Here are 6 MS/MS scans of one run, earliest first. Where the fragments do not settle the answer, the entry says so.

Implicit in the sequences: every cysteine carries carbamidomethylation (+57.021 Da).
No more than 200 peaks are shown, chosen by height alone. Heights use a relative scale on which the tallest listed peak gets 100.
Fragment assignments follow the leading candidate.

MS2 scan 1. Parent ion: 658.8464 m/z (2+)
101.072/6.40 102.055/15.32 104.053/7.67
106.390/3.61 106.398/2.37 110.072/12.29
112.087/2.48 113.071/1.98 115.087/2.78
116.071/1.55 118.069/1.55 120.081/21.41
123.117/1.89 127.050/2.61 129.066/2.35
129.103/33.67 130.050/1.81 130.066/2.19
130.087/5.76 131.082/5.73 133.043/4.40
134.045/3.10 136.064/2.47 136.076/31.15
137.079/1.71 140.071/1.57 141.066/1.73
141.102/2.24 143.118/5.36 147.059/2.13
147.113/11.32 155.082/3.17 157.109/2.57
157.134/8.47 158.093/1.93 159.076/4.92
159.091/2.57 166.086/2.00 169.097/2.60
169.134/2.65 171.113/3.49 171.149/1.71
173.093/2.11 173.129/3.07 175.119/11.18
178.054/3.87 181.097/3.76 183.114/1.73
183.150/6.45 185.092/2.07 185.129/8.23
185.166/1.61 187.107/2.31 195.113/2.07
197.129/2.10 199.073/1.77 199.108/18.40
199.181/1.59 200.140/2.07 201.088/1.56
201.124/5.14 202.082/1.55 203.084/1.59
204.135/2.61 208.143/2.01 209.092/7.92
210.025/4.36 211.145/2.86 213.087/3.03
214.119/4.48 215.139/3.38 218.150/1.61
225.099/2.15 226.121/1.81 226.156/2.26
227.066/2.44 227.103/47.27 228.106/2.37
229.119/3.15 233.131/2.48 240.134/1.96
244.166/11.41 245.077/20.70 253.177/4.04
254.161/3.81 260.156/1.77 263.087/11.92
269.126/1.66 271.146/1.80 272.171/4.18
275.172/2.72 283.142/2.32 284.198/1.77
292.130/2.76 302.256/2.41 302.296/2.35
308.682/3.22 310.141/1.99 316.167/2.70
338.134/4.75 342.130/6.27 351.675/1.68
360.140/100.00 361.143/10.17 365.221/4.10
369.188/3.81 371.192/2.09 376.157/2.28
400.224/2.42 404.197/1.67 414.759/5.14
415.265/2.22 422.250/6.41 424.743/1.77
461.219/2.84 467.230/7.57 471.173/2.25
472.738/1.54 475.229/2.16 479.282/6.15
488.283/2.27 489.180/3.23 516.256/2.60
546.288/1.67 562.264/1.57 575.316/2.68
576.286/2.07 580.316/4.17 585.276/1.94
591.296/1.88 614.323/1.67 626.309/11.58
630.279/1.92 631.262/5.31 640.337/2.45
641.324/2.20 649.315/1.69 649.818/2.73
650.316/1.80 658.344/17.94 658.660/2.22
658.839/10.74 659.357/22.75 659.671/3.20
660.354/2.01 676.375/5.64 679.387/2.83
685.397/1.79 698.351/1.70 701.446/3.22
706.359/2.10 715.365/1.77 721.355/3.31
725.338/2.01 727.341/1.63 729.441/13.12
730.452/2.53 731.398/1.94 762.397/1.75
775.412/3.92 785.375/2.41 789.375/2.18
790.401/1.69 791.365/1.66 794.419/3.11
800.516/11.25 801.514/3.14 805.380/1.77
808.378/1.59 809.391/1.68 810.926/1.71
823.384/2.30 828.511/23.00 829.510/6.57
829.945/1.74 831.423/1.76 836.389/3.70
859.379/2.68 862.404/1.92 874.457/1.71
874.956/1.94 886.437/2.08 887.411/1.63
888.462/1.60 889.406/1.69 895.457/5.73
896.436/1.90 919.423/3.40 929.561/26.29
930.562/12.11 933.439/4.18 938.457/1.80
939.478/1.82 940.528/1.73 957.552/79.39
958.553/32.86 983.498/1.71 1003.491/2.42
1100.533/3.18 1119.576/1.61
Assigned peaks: y1 +D = 134.045; y2 +E = 263.087; y3 +P = 360.140; y4 +E = 489.180; b2 +RP = 254.161; b4 +PA = 422.250; b6^2 +PP = 308.682; b7 +L = 729.441; b7^2 = 365.221; b8 +V = 828.511; b8^2 = 414.759; b9 +E = 957.552; b9^2 = 479.282; y2-18 = 245.077; y3-18 = 342.130; y4-18 = 471.173; b9-17 = 940.528; a7 = 701.446; a8 = 800.516; a9 = 929.561; Imm-E = 102.055; Imm-R-17 = 112.087; y3 13C = 361.143; a8 13C = 801.514; b8 13C = 829.510; a9 13C = 930.562; b9 13C = 958.553
Assignment: RPPAPPLVEPED, almost certain

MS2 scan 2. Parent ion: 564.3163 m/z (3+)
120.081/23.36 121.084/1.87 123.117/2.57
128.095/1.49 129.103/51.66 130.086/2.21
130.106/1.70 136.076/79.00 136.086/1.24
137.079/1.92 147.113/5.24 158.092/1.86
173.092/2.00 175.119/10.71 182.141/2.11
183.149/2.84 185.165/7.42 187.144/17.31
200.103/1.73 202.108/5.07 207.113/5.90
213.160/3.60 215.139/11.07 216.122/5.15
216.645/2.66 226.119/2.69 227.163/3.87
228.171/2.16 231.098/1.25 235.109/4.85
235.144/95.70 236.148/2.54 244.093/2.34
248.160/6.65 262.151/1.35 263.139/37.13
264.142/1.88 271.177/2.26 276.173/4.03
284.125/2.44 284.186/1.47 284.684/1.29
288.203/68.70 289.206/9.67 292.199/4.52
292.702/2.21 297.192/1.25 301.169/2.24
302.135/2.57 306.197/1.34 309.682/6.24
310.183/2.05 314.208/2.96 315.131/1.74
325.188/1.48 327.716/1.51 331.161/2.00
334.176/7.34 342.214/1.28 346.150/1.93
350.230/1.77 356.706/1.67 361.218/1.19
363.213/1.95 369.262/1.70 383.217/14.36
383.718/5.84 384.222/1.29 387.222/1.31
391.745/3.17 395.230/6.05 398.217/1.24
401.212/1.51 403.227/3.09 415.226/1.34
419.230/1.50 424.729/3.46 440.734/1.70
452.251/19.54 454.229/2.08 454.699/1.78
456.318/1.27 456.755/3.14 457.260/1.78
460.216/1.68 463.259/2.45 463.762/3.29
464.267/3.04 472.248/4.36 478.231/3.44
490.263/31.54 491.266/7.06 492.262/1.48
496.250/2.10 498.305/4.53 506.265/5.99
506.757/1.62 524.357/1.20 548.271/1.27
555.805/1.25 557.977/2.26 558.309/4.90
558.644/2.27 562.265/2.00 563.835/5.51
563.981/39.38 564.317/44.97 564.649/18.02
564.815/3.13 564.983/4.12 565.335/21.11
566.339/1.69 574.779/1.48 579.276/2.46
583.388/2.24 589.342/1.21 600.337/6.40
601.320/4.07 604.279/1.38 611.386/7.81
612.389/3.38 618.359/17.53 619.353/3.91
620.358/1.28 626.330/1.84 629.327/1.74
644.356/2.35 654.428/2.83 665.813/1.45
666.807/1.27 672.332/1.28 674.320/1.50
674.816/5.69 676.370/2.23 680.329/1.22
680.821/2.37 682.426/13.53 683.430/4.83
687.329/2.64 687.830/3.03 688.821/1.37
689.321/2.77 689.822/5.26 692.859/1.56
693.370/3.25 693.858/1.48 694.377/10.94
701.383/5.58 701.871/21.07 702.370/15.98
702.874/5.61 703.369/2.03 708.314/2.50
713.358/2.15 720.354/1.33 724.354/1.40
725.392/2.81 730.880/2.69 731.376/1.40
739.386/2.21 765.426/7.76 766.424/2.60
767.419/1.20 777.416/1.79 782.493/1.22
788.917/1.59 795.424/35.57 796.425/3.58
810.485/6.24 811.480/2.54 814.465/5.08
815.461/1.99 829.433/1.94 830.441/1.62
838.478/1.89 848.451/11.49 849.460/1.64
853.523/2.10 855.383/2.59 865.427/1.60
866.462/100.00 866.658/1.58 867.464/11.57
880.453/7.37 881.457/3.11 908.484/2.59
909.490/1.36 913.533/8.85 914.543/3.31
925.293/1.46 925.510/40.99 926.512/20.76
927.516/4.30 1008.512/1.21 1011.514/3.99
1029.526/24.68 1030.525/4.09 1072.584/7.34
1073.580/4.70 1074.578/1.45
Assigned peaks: y1 +R = 175.119; y2 +L = 288.203; y3 +D = 403.227; y4 +S = 490.263; y5 +K = 618.359; y5^2 = 309.682; y6 +F = 765.426; y6^2 = 383.217; y7 +D = 880.453; y7^2 = 440.734; y8 +Q = 1008.512; y12^2 = 739.386; b2 +LV = 213.160; b3 +R = 369.262; b4 +E = 498.305; b5 +I = 611.386; b5^2 = 306.197; b6 +A = 682.426; b7 +Q = 810.485; b8 +D = 925.510; b8^2 = 463.259; b9 +F = 1072.584; b11^2 +KS = 644.356; b12^2 +D = 701.871; y1-17 = 158.092; y2-17 = 271.177; y4-18 = 472.248; y5-17^2 = 301.169; y8-17^2 = 496.250; y12-17^2 = 730.880; b5-18^2 = 297.192; b8-17 = 908.484; b12-18^2 = 692.859; a2 = 185.165; a6 = 654.428; a7 = 782.493; p-18^3 = 557.977; p-17^3 = 558.309; p^3 = 563.981; int(AQD) = 315.131; int(KSD) = 331.161; int(DFKS) = 478.231; Imm-F = 120.081; Imm-F 13C = 121.084; y2 13C = 289.206; y5^2 13C = 310.183; y6^2 13C = 383.718; y6^2 13C2 = 384.222; b8^2 13C = 463.762; b8^2 13C2 = 464.267; y4 13C = 491.266; p-17^3 13C = 558.644; p^3 13C = 564.317; p^3 13C2 = 564.649; p^3 13C3 = 564.983; b5 13C = 612.389; b6 13C = 683.430; b12^2 13C = 702.370; b12^2 13C2 = 702.874; y12-17^2 13C = 731.376; y6 13C = 766.424; y7 13C = 881.457; b8-17 13C = 909.490; b8 13C = 926.512; b8 13C2 = 927.516; b9 13C = 1073.580; b9 13C2 = 1074.578
Assignment: LVREIAQDFKSDLR at M+1, almost certain

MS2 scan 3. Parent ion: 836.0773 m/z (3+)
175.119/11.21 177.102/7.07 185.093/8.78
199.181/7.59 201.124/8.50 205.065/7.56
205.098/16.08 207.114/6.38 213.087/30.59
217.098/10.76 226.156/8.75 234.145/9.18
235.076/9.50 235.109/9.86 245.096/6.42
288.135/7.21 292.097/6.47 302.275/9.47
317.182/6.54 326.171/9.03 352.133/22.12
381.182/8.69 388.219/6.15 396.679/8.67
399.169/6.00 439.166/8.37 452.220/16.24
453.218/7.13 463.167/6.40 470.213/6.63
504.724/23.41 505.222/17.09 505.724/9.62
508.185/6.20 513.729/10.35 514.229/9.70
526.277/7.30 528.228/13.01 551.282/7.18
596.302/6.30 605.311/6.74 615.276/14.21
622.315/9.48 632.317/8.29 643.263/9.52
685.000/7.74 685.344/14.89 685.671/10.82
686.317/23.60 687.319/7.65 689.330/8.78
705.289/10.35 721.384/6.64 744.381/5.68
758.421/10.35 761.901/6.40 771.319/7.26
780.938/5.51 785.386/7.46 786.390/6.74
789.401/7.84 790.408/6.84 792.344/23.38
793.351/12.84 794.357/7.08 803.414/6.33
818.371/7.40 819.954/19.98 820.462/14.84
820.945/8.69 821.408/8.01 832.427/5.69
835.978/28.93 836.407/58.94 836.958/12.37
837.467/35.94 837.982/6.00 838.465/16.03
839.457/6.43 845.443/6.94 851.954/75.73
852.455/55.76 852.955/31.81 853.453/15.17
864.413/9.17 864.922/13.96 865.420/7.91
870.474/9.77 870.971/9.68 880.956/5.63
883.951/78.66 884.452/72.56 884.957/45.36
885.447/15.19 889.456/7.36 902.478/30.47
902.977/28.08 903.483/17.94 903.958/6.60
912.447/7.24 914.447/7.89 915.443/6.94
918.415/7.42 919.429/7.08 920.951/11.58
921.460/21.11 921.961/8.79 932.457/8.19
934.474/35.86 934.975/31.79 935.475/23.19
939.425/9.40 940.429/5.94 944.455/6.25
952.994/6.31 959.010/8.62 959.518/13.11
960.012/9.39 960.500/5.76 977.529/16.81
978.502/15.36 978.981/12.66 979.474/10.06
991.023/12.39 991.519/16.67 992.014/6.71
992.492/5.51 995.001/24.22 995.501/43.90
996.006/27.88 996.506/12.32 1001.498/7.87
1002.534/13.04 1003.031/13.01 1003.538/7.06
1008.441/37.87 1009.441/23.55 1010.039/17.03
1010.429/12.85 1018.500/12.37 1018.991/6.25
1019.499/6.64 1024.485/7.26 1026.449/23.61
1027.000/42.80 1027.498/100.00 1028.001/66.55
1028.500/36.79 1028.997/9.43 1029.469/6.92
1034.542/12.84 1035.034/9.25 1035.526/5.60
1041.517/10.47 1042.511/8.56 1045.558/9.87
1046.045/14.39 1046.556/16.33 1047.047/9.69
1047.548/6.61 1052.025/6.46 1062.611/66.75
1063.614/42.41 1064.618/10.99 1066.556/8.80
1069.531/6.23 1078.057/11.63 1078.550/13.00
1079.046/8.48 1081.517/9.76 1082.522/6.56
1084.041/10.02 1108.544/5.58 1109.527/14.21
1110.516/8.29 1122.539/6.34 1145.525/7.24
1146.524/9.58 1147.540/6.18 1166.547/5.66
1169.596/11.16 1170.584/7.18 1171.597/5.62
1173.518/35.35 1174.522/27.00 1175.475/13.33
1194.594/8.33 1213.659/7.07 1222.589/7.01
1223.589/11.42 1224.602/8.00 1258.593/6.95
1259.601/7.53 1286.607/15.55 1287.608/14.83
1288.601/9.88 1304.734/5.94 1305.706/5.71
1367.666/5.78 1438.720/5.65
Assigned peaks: y1 +R = 175.119; y4 +FFG = 526.277; y9 = 1062.611; y11 +EL = 1304.734; y15^2 = 883.951; y16^2 +T = 934.474; y17^2 +L = 991.023; y18^2 +S = 1034.542; y19^2 +S = 1078.057; b2 +FG = 205.098; b3 +M[+15.9949] = 352.133; b4 +S = 439.166; b21^2 = 1166.547; y19-17^2 = 1069.531; b3-64 = 288.135; b5-18 = 508.185; a2 = 177.102; y15^2 13C = 884.452; y15^2 13C2 = 884.957; y16^2 13C = 934.975; y16^2 13C2 = 935.475; y17^2 13C = 991.519; y17^2 13C2 = 992.014; y9 13C = 1063.614; y9 13C2 = 1064.618; y19^2 13C = 1078.550; y19^2 13C2 = 1079.046
Assignment: FGM[+15.9949]SSLTPMAM[+31.9898]ELPKPTIFFGR, less likely; else FGM[+15.9949]SSLTPM[+31.9898]AMELPKPTIFFGR, less likely
The doubt is over which residue is modified.

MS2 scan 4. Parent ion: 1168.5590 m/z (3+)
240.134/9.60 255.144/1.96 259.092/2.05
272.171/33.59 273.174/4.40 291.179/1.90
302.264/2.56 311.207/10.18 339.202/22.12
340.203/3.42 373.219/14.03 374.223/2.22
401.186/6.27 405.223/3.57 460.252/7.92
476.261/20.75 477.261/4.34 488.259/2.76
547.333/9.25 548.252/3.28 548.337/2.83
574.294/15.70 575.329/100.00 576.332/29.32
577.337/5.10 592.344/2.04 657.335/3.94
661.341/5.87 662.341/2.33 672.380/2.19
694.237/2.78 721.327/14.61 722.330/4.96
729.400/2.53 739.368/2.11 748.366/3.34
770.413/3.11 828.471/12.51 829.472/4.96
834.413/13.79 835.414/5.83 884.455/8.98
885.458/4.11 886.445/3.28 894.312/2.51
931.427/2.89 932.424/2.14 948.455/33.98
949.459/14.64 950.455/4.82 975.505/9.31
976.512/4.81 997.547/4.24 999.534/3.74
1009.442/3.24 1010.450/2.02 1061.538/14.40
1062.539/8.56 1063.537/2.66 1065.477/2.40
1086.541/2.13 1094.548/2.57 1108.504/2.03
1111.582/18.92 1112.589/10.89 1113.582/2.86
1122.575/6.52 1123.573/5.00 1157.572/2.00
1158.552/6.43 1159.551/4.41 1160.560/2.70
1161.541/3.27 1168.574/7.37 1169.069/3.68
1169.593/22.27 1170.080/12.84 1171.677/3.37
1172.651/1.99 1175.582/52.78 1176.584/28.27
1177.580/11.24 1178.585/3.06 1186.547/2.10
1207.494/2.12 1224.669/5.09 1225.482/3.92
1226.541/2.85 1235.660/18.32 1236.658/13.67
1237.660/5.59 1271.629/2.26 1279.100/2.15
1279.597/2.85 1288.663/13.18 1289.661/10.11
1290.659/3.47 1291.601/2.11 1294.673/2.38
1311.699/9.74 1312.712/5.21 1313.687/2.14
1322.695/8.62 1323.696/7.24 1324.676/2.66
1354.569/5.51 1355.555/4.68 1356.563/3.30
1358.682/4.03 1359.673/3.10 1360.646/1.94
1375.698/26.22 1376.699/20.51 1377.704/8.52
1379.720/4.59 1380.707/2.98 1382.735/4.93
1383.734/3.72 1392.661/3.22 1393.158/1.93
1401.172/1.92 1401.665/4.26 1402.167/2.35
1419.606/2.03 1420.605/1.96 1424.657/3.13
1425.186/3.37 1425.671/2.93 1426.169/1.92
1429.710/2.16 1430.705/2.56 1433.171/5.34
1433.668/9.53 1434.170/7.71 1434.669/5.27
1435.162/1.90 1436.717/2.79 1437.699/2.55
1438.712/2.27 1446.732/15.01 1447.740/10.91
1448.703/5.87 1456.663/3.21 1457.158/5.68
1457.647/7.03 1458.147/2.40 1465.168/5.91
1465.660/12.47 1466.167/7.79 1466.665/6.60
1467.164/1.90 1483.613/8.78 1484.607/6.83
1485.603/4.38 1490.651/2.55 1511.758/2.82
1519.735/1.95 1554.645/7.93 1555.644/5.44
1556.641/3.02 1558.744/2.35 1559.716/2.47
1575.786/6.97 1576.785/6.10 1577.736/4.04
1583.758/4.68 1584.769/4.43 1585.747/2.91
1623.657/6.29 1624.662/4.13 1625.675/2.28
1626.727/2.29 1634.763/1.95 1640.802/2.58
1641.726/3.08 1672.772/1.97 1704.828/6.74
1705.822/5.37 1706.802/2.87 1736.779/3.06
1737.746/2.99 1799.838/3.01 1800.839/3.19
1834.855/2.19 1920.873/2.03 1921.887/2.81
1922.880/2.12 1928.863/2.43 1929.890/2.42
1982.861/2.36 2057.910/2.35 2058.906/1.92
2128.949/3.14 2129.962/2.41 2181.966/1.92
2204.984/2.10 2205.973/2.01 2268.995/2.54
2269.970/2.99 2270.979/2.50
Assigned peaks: y2 +PR = 272.171; y3 +T = 373.219; y4 +S = 460.252; y5 +N = 574.294; y6 +M[+15.9949] = 721.327; y7 +L = 834.413; y8 +N = 948.455; y9 +L = 1061.538; y10 +N = 1175.582; y11 +I = 1288.663; y12 +S = 1375.698; y13 +A = 1446.732; y14 +E = 1575.786; y15 +E = 1704.828; y27^2 = 1465.168; y30^2 +AAV = 1585.747; b4 = 405.223; b5 +A = 476.261; b6 +V = 575.329; b7 +P = 672.380; b8 +G = 729.400; b9 +V = 828.471; b16 = 1583.758; b18 +SE = 1799.838; b20 +EE = 2057.910; b21 +A = 2128.949; b22^2 +S = 1108.504; y2-17 = 255.144; y7-64 = 770.413; y8-64 = 884.455; y8-17 = 931.427; y10-64 = 1111.582; y10-18 = 1157.572; y10-17 = 1158.552; y11-64 = 1224.669; y11-17 = 1271.629; y12-64 = 1311.699; y13-64 = 1382.735; y13-17 = 1429.710; y14-17 = 1558.744; y27-64^2 = 1433.171; a6 = 547.333; int(PAA) = 240.134; int(EE) = 259.092; int(VPAA) = 339.202; y2 13C = 273.174; int(VPAA) 13C = 340.203; y3 13C = 374.223; b5 13C = 477.261; a6 13C = 548.337; b6 13C = 576.332; b6 13C2 = 577.337; y6 13C = 722.330; b9 13C = 829.472; y7 13C = 835.414; y8-64 13C = 885.458; y8-17 13C = 932.424; y8 13C = 949.459; y8 13C2 = 950.455; y9 13C = 1062.539; y9 13C2 = 1063.537; y10-64 13C = 1112.589; y10-17 13C = 1159.551; y10-17 13C2 = 1160.560; y10 13C = 1176.584; y10 13C2 = 1177.580; y10 13C3 = 1178.585; y11 13C = 1289.661; y11 13C2 = 1290.659; y12-64 13C = 1312.712; y12 13C = 1376.699; y12 13C2 = 1377.704; y13-64 13C = 1383.734; y13-17 13C = 1430.705; y27-64^2 13C = 1433.668; y27-64^2 13C2 = 1434.170; y27-64^2 13C3 = 1434.669; y13 13C = 1447.740; y27^2 13C = 1465.660; y27^2 13C2 = 1466.167; y27^2 13C3 = 1466.665; y14 13C = 1576.785; b16 13C = 1584.769; y15 13C = 1705.822; b18 13C = 1800.839; b20 13C = 2058.906; b21 13C = 2129.962
Assignment: HVPAAVPGVM[+31.9898]FLSGGMSEEEASINLNLM[+15.9949]NSTPR, about even; else HVPAAVPGVMFLSGGM[+31.9898]SEEEASINLNLM[+15.9949]NSTPR, less likely
The doubt is over which residue is modified.

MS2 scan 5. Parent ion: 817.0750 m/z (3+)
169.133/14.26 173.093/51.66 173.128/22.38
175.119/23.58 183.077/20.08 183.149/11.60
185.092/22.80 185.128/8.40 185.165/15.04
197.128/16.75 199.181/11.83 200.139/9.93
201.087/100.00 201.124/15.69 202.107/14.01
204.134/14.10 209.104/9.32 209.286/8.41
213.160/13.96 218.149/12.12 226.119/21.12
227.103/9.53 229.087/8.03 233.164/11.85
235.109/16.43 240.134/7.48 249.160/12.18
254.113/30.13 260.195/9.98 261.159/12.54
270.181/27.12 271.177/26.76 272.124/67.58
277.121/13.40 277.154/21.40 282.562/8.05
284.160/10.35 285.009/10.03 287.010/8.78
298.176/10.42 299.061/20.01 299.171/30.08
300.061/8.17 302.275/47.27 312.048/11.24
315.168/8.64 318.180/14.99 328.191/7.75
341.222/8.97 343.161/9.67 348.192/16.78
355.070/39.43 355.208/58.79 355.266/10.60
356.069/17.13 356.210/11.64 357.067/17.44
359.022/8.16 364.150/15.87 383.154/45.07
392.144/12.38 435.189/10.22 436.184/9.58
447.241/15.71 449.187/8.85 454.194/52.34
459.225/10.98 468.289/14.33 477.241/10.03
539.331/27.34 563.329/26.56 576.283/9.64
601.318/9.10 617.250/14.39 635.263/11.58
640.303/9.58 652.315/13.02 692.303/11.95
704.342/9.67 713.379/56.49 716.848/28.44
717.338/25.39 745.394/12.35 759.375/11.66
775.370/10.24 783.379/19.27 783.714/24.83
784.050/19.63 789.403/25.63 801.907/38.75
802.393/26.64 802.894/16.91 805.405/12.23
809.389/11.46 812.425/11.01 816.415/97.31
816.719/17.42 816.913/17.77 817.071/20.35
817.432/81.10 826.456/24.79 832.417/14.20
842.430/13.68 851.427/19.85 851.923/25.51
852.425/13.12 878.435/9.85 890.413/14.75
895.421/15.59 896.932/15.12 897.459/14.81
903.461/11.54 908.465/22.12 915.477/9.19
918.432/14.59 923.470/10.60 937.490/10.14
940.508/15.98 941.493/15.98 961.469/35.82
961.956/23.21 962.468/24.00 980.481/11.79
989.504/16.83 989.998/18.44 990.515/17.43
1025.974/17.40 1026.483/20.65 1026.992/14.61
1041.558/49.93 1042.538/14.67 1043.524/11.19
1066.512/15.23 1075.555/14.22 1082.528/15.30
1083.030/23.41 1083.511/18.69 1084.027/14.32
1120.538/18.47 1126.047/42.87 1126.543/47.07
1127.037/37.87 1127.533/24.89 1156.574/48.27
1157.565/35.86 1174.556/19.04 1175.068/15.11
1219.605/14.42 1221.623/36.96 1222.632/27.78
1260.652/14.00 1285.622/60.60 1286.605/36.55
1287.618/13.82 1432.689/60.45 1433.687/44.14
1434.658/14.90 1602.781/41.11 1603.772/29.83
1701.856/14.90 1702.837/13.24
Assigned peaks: y2 +GK = 204.134; y4 +GW = 447.241; y7 +NAL = 745.394; y13^2 = 652.315; y16^2 +FGR = 832.417; y17^2 +E = 896.932; y18^2 +E = 961.469; y19^2 +E = 1025.974; y20^2 +L = 1082.528; y21^2 +S = 1126.047; y22^2 +P = 1174.556; y22^3 = 783.379; b2 +VP = 197.128; b3 +S = 284.160; b16 = 1702.837; b16^2 = 851.923; y13-18 = 1285.622; y13-17 = 1286.605; a2 = 169.133; y22^3 13C = 783.714; y22^3 13C2 = 784.050; b16^2 13C = 852.425; y19^2 13C = 1026.483; y19^2 13C2 = 1026.992; y20^2 13C = 1083.030; y21^2 13C = 1126.543; y21^2 13C2 = 1127.037; y21^2 13C3 = 1127.533; y13-17 13C = 1287.618
Assignment: VPSLEEEFGRDAAMGLNALGWGK at M+2, almost certain

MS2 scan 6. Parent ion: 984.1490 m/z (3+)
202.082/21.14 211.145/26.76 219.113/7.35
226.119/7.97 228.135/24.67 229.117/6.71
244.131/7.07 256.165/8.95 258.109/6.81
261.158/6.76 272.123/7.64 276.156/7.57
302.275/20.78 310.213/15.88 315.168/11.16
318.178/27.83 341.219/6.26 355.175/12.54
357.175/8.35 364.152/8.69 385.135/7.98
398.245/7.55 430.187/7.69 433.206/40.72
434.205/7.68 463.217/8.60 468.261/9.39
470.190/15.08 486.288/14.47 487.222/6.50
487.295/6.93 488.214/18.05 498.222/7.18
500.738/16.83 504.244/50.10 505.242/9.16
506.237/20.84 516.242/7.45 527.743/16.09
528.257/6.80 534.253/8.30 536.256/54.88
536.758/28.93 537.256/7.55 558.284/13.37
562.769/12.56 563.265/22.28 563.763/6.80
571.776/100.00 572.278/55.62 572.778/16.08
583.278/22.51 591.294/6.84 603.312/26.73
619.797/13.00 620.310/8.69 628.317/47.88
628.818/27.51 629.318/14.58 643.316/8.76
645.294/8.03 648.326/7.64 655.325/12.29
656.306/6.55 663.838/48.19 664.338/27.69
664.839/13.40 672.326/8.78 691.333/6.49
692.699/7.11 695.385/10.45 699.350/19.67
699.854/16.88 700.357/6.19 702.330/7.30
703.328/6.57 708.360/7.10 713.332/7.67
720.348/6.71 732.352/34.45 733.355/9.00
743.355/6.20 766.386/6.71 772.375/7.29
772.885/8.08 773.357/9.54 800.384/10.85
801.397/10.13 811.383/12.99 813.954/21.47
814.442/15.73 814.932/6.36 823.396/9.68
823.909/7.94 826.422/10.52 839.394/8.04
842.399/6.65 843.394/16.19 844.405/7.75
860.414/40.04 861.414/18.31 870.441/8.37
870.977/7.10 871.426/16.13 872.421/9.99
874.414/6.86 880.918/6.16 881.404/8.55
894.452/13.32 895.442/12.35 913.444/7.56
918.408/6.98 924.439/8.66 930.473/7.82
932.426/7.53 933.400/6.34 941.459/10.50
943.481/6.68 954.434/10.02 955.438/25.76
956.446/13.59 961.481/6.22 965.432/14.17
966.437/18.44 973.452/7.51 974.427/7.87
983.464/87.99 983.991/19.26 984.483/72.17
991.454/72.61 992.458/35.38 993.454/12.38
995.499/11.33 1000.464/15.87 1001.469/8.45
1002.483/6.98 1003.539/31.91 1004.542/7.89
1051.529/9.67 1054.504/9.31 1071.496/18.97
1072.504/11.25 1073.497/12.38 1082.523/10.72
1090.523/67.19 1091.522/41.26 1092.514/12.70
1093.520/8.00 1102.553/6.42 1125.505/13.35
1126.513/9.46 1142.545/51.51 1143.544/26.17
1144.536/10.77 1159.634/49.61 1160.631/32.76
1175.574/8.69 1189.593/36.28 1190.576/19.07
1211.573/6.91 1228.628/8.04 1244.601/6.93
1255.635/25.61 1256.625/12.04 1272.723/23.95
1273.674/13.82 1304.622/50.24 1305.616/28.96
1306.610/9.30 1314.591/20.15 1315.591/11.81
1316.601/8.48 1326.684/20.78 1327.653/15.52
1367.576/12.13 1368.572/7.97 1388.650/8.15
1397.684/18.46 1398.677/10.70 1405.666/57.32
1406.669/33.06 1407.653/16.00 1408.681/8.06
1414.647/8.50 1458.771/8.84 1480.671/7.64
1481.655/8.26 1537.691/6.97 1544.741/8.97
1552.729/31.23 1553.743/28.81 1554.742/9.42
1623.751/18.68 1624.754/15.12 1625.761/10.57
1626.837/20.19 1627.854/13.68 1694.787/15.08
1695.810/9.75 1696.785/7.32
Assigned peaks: y2 +NK = 261.158; y3 +G = 318.178; y4 +D = 433.206; y5 +A = 504.244; y6 +V = 603.312; y7 +E = 732.352; y8 +Q = 860.414; y9 +M = 991.454; y10 +V = 1090.523; y11 +V = 1189.593; y12 +D = 1304.622; y13 +T = 1405.666; y14 +F = 1552.729; y15 +A = 1623.751; y16 +A = 1694.787; b2 +SN = 202.082; b3 +L = 315.168; b4 +D = 430.187; b5 +K = 558.284; b6 +N = 672.326; b7 +Q = 800.384; b8 +A = 871.426; b9 +E = 1000.464; b9^2 = 500.738; b10 +A = 1071.496; b10^2 = 536.256; b11 +A = 1142.545; b11^2 = 571.776; b12 +L = 1255.635; b12^2 = 628.317; b13 +A = 1326.684; b13^2 = 663.838; b14 +A = 1397.684; b14^2 = 699.350; b15 +F = 1544.741; b15^2 = 772.885; b17^2 +TD = 880.918; b18^2 +V = 930.473; y2-17 = 244.131; y5-17 = 487.222; y8-18 = 842.399; y8-17 = 843.394; y9-18 = 973.452; y9-17 = 974.427; y10-17 = 1073.497; y13-17 = 1388.650; y16-17^2 = 839.394; y17-18^2 = 895.442; b10-17^2 = 527.743; b11-17 = 1125.505; b11-18^2 = 562.769; b11-17^2 = 563.265; b12-17^2 = 619.797; b13-17^2 = 655.325; int(AF) = 219.113; int(NL) = 228.135; int(LD) = 229.117; int(AAL) = 256.165; int(QE) = 258.109; int(AEA) = 272.123; int(QEV) = 357.175; int(FTD) = 364.152; int(FTDV) = 463.217; int(VMQE) = 488.214; y4 13C = 434.205; y5 13C = 505.242; b10^2 13C = 536.758; b10^2 13C2 = 537.256; b11-17^2 13C = 563.763; b11^2 13C = 572.278; b11^2 13C2 = 572.778; b12^2 13C = 628.818; b12^2 13C2 = 629.318; b13^2 13C = 664.338; b13^2 13C2 = 664.839; b14^2 13C = 699.854; b14^2 13C2 = 700.357; y7 13C = 733.355; y8-17 13C = 844.405; y8 13C = 861.414; y9 13C = 992.458; y9 13C2 = 993.454; b9 13C = 1001.469; b10 13C = 1072.504; y10 13C = 1091.522; b11-17 13C = 1126.513; b11 13C = 1143.544; y12 13C = 1305.616; y12 13C2 = 1306.610; b14 13C = 1398.677; y13 13C = 1406.669; y14 13C = 1553.743; y14 13C2 = 1554.742; y15 13C = 1624.754; y15 13C2 = 1625.761
Assignment: SNLDKNQAEAALAAFTDVVMQEVADGNK at M+1, almost certain

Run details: The sample is from Ectocarpus siliculosus. The study surveys histone post-translational modifications in the brown alga Ectocarpus by mass spectrometry of gel-purified histones. It combines this census with ChIP-seq and RNA-seq of sporophyte and gametophyte generations to relate histone marks to generation-biased gene expression. The deposited runs are identification runs. Sample conditions: strain: Ec32; material: histones from isolated nuclei; extract: acid-extracted histones, SDS-PAGE gel band, protease digest. Proteolytic enzyme: trypsin. Fragment spectra were generated by HCD and measured on Q Exactive HF-X.